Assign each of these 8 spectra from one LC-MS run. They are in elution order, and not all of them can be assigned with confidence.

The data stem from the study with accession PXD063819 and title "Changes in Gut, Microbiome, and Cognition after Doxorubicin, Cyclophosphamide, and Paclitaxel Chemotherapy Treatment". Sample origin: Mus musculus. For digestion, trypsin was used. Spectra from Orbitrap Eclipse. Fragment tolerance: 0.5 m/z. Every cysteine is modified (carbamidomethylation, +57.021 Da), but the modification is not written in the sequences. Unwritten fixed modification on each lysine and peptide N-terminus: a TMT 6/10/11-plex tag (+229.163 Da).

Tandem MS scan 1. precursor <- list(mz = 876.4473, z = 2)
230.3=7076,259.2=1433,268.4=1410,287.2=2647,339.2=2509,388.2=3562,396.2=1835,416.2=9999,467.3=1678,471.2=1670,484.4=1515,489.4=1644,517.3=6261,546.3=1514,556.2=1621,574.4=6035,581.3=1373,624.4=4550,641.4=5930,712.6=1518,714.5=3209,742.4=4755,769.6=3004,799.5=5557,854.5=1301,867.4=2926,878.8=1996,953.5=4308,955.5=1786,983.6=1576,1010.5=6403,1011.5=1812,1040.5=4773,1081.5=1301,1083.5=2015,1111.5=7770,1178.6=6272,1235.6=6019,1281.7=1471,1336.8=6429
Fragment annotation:
388.2	a(2)
416.2	b(2)
955.5	y(8)-NH3
1081.5	b(9)
1336.8	y(12)
Proposed peptide: DAYSGGSVDLFHVR
How sure: about even, 55%
Neutral mass: 1750.880 Da

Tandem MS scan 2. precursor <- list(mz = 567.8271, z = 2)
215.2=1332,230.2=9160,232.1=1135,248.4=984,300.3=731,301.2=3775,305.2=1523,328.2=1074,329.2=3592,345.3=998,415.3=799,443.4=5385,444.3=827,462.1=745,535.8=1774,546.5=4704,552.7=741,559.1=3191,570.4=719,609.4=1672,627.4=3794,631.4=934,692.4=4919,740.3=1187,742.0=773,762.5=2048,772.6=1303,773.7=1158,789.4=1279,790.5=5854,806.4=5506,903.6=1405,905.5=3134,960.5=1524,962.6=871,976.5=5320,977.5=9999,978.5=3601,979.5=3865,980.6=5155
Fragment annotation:
215.2	y(2)-NH3
232.1	y(2)
301.2	a(1)
328.2	y(3)-NH3
329.2	b(1)
345.3	y(3)
415.3	a(2)
443.4	b(2)
444.3	b(2) iso1
559.1	precursor-H2O++
609.4	b(4)-H2O
627.4	b(4)
692.4	y(6)
762.5	a(5)
772.6	b(5)-H2O
789.4	y(7)-NH3
790.5	b(5)
806.4	y(7)
903.6	b(6)
960.5	b(7)
Proposed peptide: VNPSYIGR
How sure: almost certain, 99%
Mass error: +0.0 ppm; Cleavages seen: 6 of 7; Species: Mus musculus; Neutral mass: 1133.640 Da

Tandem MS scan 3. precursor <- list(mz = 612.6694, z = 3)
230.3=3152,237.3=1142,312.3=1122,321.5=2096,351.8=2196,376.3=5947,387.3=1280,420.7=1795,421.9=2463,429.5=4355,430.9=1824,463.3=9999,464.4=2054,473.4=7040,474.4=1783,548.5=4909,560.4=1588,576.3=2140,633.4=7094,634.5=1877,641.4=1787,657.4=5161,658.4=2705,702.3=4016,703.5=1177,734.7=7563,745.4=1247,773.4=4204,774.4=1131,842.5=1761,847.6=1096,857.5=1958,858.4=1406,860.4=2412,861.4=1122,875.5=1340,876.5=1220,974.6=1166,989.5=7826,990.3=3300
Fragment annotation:
351.8	b(5)++
376.3	y(1)
387.3	b(6)++
421.9	b(7)-H2O++
430.9	b(7)++
463.3	y(2)
464.4	y(2) iso1
576.3	y(3)
633.4	y(4)
634.5	y(4) iso1
702.3	b(5)
703.5	b(5) iso1
745.4	a(6)
773.4	b(6)
774.4	b(6) iso1
847.6	y(6)
860.4	b(7)
861.4	b(7) iso1
989.5	b(8)
990.3	b(8) iso1
Proposed peptide: ACSPGASEITGLSK
How sure: almost certain, 99%
Mass error: -0.0 ppm; Cleavages seen: 8 of 13; Species: Mus musculus; Neutral mass: 1834.986 Da

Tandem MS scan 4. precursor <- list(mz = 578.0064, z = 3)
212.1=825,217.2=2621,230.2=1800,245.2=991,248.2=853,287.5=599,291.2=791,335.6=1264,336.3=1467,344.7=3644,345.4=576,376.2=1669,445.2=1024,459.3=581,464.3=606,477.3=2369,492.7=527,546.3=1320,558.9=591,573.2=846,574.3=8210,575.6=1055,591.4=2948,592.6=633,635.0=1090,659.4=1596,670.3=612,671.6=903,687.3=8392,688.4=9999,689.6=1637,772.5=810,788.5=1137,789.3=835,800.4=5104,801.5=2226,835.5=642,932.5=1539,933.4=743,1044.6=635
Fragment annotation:
344.7	y(4)++
376.2	y(1)
445.2	b(2)
459.3	y(2)-H2O
477.3	y(2)
546.3	a(3)
574.3	b(3)
591.4	y(3)
592.6	y(3) iso1
659.4	a(4)
687.3	b(4)
688.4	y(4)
689.6	y(4) iso1
800.4	b(5)
801.5	b(5) iso1
835.5	y(5)
932.5	y(6)
933.4	y(6) iso1
1044.6	b(7)
Proposed peptide: SQEIIPFPNTK
How sure: almost certain, 99%
Mass error: +0.1 ppm; Cleavages seen: 9 of 10; Species: Mus musculus; Neutral mass: 1730.997 Da

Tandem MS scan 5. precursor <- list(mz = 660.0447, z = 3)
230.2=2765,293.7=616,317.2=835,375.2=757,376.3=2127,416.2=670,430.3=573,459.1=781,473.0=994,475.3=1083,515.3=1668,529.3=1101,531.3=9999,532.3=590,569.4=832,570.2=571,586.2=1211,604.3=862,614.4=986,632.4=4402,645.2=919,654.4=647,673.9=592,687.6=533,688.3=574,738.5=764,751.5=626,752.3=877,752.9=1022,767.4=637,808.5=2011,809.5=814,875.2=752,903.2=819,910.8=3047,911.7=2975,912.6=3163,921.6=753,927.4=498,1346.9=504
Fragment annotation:
376.3	y(1) or y(4)++
430.3	b(2)
473.0	b(6)++
475.3	y(2)
529.3	b(7)++
569.4	b(3)-NH3
604.3	y(3)
614.4	b(9)++
751.5	y(4)
752.3	b(11)++
767.4	b(5)-NH3
808.5	y(5)
809.5	y(5) iso1
921.6	y(6)
927.4	b(6)-NH3
Proposed peptide: AERPTCLLGFEVK
How sure: almost certain, 99%
Mass error: -0.0 ppm; Cleavages seen: 7 of 12; Neutral mass: 1977.112 Da

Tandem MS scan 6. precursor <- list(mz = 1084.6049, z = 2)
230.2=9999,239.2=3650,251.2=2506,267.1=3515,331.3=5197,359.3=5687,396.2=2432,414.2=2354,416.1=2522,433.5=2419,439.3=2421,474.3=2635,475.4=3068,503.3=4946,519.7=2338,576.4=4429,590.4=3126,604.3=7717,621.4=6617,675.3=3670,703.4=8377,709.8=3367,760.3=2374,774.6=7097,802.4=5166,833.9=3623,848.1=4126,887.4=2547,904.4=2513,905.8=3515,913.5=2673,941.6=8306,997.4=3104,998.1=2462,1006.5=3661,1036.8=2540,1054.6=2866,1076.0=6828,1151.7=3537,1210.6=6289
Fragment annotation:
331.3	a(1)
359.3	b(1)
416.1	b(2)
474.3	y(4)
503.3	b(3)
604.3	b(4)
621.4	y(5)
703.4	b(5)
802.4	b(6)
848.1	b(13)++
887.4	y(7)
905.8	y(16)++
941.6	b(7)-NH3
1076.0	precursor-H2O++
1151.7	b(9)-NH3
1210.6	y(10)
Proposed peptide: EGSTVVRPLLHEFLADR
How sure: almost certain, 99%
Mass error: +0.0 ppm; Cleavages seen: 10 of 16; Species: Mus musculus; Neutral mass: 2167.195 Da

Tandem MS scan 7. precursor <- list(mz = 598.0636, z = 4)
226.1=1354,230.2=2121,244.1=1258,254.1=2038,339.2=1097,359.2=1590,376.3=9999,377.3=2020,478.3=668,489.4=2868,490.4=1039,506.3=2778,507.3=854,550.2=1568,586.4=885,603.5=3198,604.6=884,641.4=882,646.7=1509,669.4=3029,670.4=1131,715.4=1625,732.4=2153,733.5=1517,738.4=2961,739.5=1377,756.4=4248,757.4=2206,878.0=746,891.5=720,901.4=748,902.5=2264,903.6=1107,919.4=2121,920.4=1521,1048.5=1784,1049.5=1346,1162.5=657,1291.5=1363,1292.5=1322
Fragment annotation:
359.2	b(1)
376.3	y(1)
377.3	y(1) iso1
478.3	a(2)
489.4	y(2)
490.4	y(2) iso1
506.3	b(2)
507.3	b(2) iso1
550.2	y(8)++
586.4	y(3)-NH3
603.5	y(3)
604.6	y(3) iso1
641.4	a(3)
646.7	b(8)++
669.4	b(3)
670.4	b(3) iso1
715.4	y(4)-NH3
732.4	y(4)
738.4	b(4)-H2O
739.5	b(4)-H2O iso1
756.4	b(4)
757.4	b(4) iso1
891.5	a(5)
901.4	b(5)-H2O
902.5	y(6)
903.6	y(6) iso1
919.4	b(5)
920.4	b(5) iso1
1048.5	b(6)
1049.5	b(6) iso1
1162.5	b(7)
1291.5	b(8)
1292.5	b(8) iso1
Proposed peptide: EFYSYENEPVGIENLK
How sure: almost certain, 99%
Mass error: -0.1 ppm; Cleavages seen: 13 of 15; Species: Mus musculus; Neutral mass: 2388.225 Da

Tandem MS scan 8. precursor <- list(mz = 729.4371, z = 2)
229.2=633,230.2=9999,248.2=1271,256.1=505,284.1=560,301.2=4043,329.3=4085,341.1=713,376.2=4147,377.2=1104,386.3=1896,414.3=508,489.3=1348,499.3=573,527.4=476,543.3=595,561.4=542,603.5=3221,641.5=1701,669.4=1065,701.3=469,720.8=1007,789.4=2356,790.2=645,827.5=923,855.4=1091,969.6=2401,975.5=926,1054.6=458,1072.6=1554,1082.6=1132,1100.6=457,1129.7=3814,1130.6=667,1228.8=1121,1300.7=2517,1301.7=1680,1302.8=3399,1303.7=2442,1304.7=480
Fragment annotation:
301.2	a(1)
329.3	b(1)
376.2	y(1)
377.2	y(1) iso1
386.3	b(2)
489.3	y(2)
603.5	y(3)
641.5	a(4)
669.4	b(4)
789.4	y(4)
827.5	a(5)
855.4	b(5)
969.6	b(6)
975.5	y(5)
1072.6	y(6)
1082.6	b(7)
1129.7	y(7)
1130.6	y(7) iso1
Proposed peptide: VGPWWNIK
How sure: almost certain, 99%
Mass error: -0.0 ppm; Cleavages seen: 7 of 7; Species: Mus musculus; Neutral mass: 1456.860 Da